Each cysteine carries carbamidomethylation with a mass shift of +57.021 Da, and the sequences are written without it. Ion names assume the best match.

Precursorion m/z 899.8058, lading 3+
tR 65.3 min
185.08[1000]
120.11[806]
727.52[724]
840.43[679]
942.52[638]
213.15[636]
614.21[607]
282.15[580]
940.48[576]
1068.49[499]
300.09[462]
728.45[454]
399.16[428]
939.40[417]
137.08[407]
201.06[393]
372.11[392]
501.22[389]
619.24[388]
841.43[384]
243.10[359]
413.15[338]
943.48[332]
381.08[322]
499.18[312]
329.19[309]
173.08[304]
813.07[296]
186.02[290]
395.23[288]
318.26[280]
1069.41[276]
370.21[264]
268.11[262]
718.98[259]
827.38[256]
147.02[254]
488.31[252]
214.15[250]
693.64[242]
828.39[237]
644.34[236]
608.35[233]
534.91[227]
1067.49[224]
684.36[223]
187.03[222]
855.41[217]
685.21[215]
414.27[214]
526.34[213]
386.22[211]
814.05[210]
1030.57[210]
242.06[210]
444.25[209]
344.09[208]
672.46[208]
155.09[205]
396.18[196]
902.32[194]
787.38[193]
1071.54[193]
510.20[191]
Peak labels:
- 155.09: y1 +K(+8)
- 370.21: y3 +NT
- 499.18: y4 +E
- 614.21: y5 +D
- 840.43: y7 +LI
- 939.40: y8 +V
- 1067.49: y9 +Q
- 827.38: b7
- 940.48: b8 +L
- 1068.49: b9 +Q
- 534.91: b9 2+
- 608.35: b10 2+ +F
- 672.46: b12 2+ +AG
- 137.08: y1-H2O
- 120.11: imm F
- 841.43: y7 13C
- 1069.41: b9 13C
Peptide call: K(+8)LSNDNFLQFAGLSSQVLIDENTK(+8) - secure
PTMs: a heavy SILAC label on K1 and a heavy SILAC label on K24 | Chemical formula: C106[13C]12H189N27[15N]4O40 | Monoisotopic mass: 2696.3992 Da | Explained intensity: 30% | Cleavages seen: 12 of 23 | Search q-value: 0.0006 | Protein match: Importin subunit beta-1 (KAP95, Q06142) | Location: 31-54 | Protein's organism: Saccharomyces cerevisiae | Order not fixed by the main ion series: K1-F7, A11-G12, L13-S15, N22-T23

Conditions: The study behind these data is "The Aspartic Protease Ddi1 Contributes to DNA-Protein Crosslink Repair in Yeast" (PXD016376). This sample is of Saccharomyces cerevisiae origin. The study asks whether the conserved aspartic protease Ddi1 helps repair DNA-protein crosslinks in budding yeast. Chromatin from yeast lacking WSS1 and DDI1, complemented with either wild-type DDI1 or the protease-dead ddi1-D220A and treated with hydroxyurea, was compared by SILAC proteomics. Recorded for this sample: material: chromatin fraction. Cleavage enzyme: trypsin. Instrument = Orbitrap Fusion; fragmentation = HCD. MS2 resolution: low (0.5 m/z tolerance).